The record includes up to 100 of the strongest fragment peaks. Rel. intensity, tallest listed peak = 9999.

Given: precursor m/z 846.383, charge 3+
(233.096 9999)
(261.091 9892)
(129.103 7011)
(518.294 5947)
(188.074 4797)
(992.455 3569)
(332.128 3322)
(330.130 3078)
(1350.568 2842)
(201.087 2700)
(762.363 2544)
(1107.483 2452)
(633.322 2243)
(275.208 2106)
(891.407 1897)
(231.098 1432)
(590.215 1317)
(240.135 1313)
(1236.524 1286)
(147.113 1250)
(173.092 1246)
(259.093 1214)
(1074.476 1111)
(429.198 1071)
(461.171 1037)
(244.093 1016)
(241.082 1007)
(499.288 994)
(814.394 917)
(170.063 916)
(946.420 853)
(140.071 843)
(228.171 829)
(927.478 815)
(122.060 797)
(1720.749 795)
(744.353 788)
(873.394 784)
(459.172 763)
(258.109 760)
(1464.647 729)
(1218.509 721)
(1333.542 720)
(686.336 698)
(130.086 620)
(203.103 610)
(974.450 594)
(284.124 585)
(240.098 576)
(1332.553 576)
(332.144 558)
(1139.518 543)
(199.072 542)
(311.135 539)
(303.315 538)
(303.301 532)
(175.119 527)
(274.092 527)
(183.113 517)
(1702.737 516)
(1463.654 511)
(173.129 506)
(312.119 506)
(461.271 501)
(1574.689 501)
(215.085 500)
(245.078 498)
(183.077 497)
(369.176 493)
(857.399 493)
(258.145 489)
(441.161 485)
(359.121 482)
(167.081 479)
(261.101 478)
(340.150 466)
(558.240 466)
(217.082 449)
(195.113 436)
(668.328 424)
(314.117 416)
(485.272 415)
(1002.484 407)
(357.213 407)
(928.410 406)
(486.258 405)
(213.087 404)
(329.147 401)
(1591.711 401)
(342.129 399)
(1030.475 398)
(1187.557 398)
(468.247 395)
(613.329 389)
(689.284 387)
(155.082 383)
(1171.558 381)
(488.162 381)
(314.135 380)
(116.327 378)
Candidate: MEAEEVKEQINEDTEEDGGEKK
Assignment confidence: 0.99
Close rivals: nothing close
PTMs: none; Formula: C102H165N27O46S; Calculated monoisotopic mass: 2536.1123 Da; Bond coverage: 19 of 21; Protein match: High mobility group nucleosome-binding domain-containing protein 5 (Hmgn5, Q9JL35); Position in protein: 92-113; Protein's organism: Mus musculus; Observed mass: 2536.127 Da; Stretches of unproven order: M1-E2, G19-E20
Assigned peaks: 129.103 y(1)-18; 130.086 y(1)-17; 147.113 y(1); 173.092 EA-28 internal; 183.077 EA-18 internal; 199.072 DT-18 internal; 201.087 EA internal; 203.103 TE-28 internal; 213.087 TE-18 internal; 217.082 DT internal; 228.171 VK internal; 231.098 TE internal; 233.096 a(2); 240.098 EQ-18 internal; 240.135 KE-18 internal; 241.082 EE-18 internal; 244.093 NE internal; 245.078 ED internal; 258.109 EQ internal; 258.145 KE internal; 259.093 EE internal; 261.091 b(2); 275.208 y(2); 312.119 EAE-18 internal; 314.117 b(3)-18; 330.130 EAE internal; 332.128 b(3); 357.213 EVK internal; 359.121 NED internal; 429.198 AEEV internal; 459.172 EAEE internal; 461.171 b(4); 461.271 y(4); 485.272 VKEQ internal; 486.258 EEVK internal; 499.288 KEQI internal; 518.294 y(5); 590.215 b(5); 633.322 y(6); 689.284 b(6); 744.353 y(7)-18; 762.363 y(7); 873.394 y(8)-18; 891.407 y(8); 928.410 b(8)-18; 946.420 b(8); 992.455 y(9); 1030.475 y(18)-17(2+); 1074.476 b(9); 1107.483 y(10); 1187.557 b(10); 1218.509 y(11)-18; 1236.524 y(11); 1332.553 y(12)-18; 1333.542 y(12)-17; 1350.568 y(12); 1463.654 y(13); 1464.647 y(13)+i; 1574.689 y(14)-17; 1591.711 y(14); 1702.737 y(15)-18; 1720.749 y(15)

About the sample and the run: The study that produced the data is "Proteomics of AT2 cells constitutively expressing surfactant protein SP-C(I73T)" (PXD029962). Material from Mus musculus was analysed. Conditions of this sample: strain: C57BL/6J; material: isolated lung alveolar type 2 cells; genotype: Sftpc I73T knock-in (I73T/CreERT). Protease for the digest: trypsin. Mass spectrometer Q Exactive HF, fragmentation HCD.